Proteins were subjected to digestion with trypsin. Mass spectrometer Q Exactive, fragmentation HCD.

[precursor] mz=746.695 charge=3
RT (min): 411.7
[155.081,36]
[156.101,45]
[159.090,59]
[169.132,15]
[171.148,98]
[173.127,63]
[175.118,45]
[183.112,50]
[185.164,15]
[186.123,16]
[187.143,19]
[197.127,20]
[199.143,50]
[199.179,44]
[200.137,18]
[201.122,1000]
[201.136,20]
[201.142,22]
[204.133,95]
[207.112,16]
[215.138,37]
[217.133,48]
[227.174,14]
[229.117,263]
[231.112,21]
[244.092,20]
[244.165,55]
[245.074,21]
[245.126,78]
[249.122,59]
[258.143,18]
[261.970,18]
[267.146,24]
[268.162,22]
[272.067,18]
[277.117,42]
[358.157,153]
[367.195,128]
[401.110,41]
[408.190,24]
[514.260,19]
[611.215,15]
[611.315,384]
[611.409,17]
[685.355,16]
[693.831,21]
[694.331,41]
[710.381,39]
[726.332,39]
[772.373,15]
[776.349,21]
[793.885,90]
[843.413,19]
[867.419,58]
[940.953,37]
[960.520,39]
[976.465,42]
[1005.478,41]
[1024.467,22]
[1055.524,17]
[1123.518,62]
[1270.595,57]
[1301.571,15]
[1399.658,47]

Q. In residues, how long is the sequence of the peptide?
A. Number of residues: 18.

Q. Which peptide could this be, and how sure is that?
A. DIEFFSLC[+57.0215]EHHLVPFYGK (prob. 0.99)

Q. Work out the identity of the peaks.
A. internal VP-28 = 169.132, y2-18 = 186.123, internal VP = 197.127, a2 = 201.122, y2 = 204.133, internal PF-28 = 217.133, b2 = 229.117, internal PF = 245.126, y4-17(2+) = 249.122, internal EF = 277.117, b3 = 358.157, y3 = 367.195, internal PFY = 408.190, y4 = 514.260, y5 = 611.315, y11(2+) = 693.831, y6 = 710.381, y13(2+) = 793.885, y14(2+) = 867.419, y15(2+) = 940.953, y8 = 960.520, y16(2+) = 1005.478